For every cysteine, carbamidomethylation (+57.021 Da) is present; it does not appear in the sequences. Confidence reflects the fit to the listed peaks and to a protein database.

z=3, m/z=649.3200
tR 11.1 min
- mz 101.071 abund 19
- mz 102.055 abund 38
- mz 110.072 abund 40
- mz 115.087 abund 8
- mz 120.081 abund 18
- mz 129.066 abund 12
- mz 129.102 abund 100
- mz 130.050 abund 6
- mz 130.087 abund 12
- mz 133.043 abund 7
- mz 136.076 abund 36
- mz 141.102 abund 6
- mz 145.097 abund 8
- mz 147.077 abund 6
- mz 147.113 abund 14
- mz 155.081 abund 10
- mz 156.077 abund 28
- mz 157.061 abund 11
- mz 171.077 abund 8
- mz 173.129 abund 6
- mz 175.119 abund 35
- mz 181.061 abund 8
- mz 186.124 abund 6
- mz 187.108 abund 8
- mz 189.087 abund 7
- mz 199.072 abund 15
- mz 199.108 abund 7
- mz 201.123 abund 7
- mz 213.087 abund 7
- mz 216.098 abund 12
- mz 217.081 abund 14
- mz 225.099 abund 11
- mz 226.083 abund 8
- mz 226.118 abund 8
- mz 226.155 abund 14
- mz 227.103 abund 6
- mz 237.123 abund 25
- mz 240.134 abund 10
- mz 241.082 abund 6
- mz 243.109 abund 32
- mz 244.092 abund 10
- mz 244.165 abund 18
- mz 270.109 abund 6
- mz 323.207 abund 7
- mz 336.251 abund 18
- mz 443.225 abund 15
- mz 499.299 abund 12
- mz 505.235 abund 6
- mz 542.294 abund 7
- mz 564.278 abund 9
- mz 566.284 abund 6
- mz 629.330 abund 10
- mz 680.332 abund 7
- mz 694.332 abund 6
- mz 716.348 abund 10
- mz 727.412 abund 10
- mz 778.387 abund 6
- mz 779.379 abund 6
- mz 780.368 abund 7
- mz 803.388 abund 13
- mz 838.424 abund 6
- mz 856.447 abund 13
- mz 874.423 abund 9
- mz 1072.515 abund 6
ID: KRVDVEESEASSSVSISH 0.99
Calculated monoisotopic mass: 1944.9389 Da
Bonds covered: 11 of 17
From protein: Lamin-B1 (LMNB1, P20700)
Position in protein: 417-434
Protein's organism: Homo sapiens
Residues whose order the peaks leave open: K1-D4, V5-E6, S8-E9, S15-I16
Ion assignments:
- mz 101.071 abund 19 <unassigned>
- mz 102.055 abund 38 <imm. E>
- mz 110.072 abund 40 <imm. H>
- mz 115.087 abund 8 <unassigned>
- mz 120.081 abund 18 <unassigned>
- mz 129.066 abund 12 <unassigned>
- mz 129.102 abund 100 <unassigned>
- mz 130.050 abund 6 <unassigned>
- mz 130.087 abund 12 <unassigned>
- mz 133.043 abund 7 <unassigned>
- mz 136.076 abund 36 <unassigned>
- mz 141.102 abund 6 <unassigned>
- mz 145.097 abund 8 <unassigned>
- mz 147.077 abund 6 <unassigned>
- mz 147.113 abund 14 <unassigned>
- mz 155.081 abund 10 <unassigned>
- mz 156.077 abund 28 <y1>
- mz 157.061 abund 11 <unassigned>
- mz 171.077 abund 8 <unassigned>
- mz 173.129 abund 6 <unassigned>
- mz 175.119 abund 35 <unassigned>
- mz 181.061 abund 8 <unassigned>
- mz 186.124 abund 6 <unassigned>
- mz 187.108 abund 8 <unassigned>
- mz 189.087 abund 7 <unassigned>
- mz 199.072 abund 15 <unassigned>
- mz 199.108 abund 7 <unassigned>
- mz 201.123 abund 7 <unassigned>
- mz 213.087 abund 7 <unassigned>
- mz 216.098 abund 12 <unassigned>
- mz 217.081 abund 14 <unassigned>
- mz 225.099 abund 11 <y2-H2O>
- mz 226.083 abund 8 <unassigned>
- mz 226.118 abund 8 <unassigned>
- mz 226.155 abund 14 <unassigned>
- mz 227.103 abund 6 <unassigned>
- mz 237.123 abund 25 <unassigned>
- mz 240.134 abund 10 <unassigned>
- mz 241.082 abund 6 <unassigned>
- mz 243.109 abund 32 <y2>
- mz 244.092 abund 10 <unassigned>
- mz 244.165 abund 18 <unassigned>
- mz 270.109 abund 6 <unassigned>
- mz 323.207 abund 7 <unassigned>
- mz 336.251 abund 18 <unassigned>
- mz 443.225 abund 15 <y4>
- mz 499.299 abund 12 <b4>
- mz 505.235 abund 6 <unassigned>
- mz 542.294 abund 7 <y5>
- mz 564.278 abund 9 <unassigned>
- mz 566.284 abund 6 <unassigned>
- mz 629.330 abund 10 <y6>
- mz 680.332 abund 7 <unassigned>
- mz 694.332 abund 6 <b13-NH3^2>
- mz 716.348 abund 10 <y7>
- mz 727.412 abund 10 <b6>
- mz 778.387 abund 6 <unassigned>
- mz 779.379 abund 6 <unassigned>
- mz 780.368 abund 7 <unassigned>
- mz 803.388 abund 13 <y8>
- mz 838.424 abund 6 <unassigned>
- mz 856.447 abund 13 <b7>
- mz 874.423 abund 9 <y9>
- mz 1072.515 abund 6 <b9>

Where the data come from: Sample from Homo sapiens. Sample details: material: peripheral blood mononuclear cells; treatment: inflammatory stimulation; extract: nuclear proteins; method: Q Exactive LC-MS/MS. Fragmentation: HCD.